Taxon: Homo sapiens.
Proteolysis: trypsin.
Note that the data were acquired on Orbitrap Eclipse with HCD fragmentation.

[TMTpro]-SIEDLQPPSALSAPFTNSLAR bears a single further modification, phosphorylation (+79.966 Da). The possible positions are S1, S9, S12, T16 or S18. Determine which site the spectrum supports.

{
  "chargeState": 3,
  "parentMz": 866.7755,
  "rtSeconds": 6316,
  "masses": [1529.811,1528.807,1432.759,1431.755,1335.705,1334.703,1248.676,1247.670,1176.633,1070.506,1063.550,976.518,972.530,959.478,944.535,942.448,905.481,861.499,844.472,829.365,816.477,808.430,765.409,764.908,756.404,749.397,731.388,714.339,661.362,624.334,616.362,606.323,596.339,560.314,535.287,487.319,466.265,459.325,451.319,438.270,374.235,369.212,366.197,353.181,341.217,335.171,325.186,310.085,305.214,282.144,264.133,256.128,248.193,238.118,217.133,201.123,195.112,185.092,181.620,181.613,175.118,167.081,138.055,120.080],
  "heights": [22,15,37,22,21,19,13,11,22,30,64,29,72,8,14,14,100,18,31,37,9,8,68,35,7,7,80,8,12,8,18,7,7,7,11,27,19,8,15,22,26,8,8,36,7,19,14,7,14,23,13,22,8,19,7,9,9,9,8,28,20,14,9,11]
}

The ion evidence from y15++ at 764.908, b4 at 829.365 and b6 at 1070.506 matches a modified S1 and not a modification on S9. For y15++ at 764.908, b4 at 829.365 and y10 at 1063.550, S1 gives a match and placement on S12 gives none. Placement on S1 fits b4 at 829.365, y8 at 905.481 and y10 at 1063.550; placement on T16 does not. S1 bears the modification, and the peptide is [TMTpro]-S[Phospho]IEDLQPPSALSAPFTNSLAR.

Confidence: 99%
Identified fragments:
m/z 120.080: imm F
m/z 167.081: int. PS-H2O
m/z 175.118: y1
m/z 185.092: int. PS
m/z 195.112: int. PP
m/z 201.123: int. LS
m/z 238.118: int. PSA-H2O
m/z 256.128: int. PSA
m/z 264.133: int. PPS-H2O
m/z 282.144: int. PPS
m/z 305.214: tag ion
m/z 353.181: int. PPSA
m/z 369.212: int. PSAL
m/z 466.265: int. PPSAL
m/z 487.319: b2-H3PO4
m/z 560.314: y5
m/z 616.362: b3-H3PO4
m/z 624.334: y12++
m/z 661.362: y6
m/z 714.339: b3
m/z 731.388: b4-H3PO4
m/z 764.908: y15++
m/z 808.430: y7
m/z 829.365: b4
m/z 844.472: b5-H3PO4
m/z 905.481: y8
m/z 942.448: b5
m/z 972.530: b6-H3PO4
m/z 976.518: y9
m/z 1063.550: y10
m/z 1070.506: b6
m/z 1176.633: y11
m/z 1247.670: y12
m/z 1248.676: y12 iso1
m/z 1334.703: y13
m/z 1335.705: y13 iso1
m/z 1431.755: y14
m/z 1432.759: y14 iso1
m/z 1528.807: y15
m/z 1529.811: y15 iso1